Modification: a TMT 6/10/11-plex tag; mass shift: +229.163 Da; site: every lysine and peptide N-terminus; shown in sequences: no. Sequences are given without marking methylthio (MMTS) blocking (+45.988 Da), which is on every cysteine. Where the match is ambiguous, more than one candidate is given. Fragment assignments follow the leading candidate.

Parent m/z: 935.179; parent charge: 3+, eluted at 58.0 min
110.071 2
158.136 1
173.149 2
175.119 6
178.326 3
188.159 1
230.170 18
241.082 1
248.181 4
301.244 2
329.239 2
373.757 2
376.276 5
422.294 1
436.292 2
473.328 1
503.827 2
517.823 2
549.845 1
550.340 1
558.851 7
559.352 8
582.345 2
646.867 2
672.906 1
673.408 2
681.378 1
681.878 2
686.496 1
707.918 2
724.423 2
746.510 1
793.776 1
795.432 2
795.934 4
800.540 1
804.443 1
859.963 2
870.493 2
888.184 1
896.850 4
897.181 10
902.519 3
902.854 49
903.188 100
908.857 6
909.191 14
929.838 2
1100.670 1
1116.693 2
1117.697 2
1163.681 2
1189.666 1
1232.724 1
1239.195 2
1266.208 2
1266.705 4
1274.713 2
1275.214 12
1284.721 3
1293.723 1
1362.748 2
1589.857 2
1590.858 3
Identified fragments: 175.119 y1; 230.170 cleaved tag; 301.244 a1; 329.239 b1; 373.757 y4++; 436.292 b4++; 517.823 b5++; 549.845 y7-H2O++; 550.340 y7-NH3++; 558.851 y7++; 559.352 y7++ 13C; 582.345 b6++; 646.867 b7++; 672.906 y9++; 681.378 b8-H3PO4++; 681.878 b8-H3PO4++ 13C; 686.496 b2; 746.510 y4; 795.432 b10-H3PO4++; 800.540 b3; 902.519 precursor-H3PO4+++; 1116.693 y7; 1117.697 y7 13C; 1163.681 b6; 1266.208 b16-H3PO4++; 1266.705 b16-H3PO4++ 13C; 1274.713 b7-H2O; 1589.857 b10-H3PO4; 1590.858 b10-H3PO4 13C
Peptide: VKNAYEES(+79.97)LDQLETLKR
Confidence: 90%
Chemical formula: C112[13C]12H207N27[15N]3O40P | Order taken from the database: L9-D10, Q11-E13, T14-K16

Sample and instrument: The sample derives from Mus musculus. Recorded for this sample: strain: C57BL/6J; material: quadriceps muscle; extract: TiO2 phosphopeptide enrichment (acetyl-lysine flow-through); sex: female; mixed groups: young, aged, aged + Corylin, pooled reference. The enzyme used for digestion was trypsin. Recorded on Orbitrap Fusion Lumos.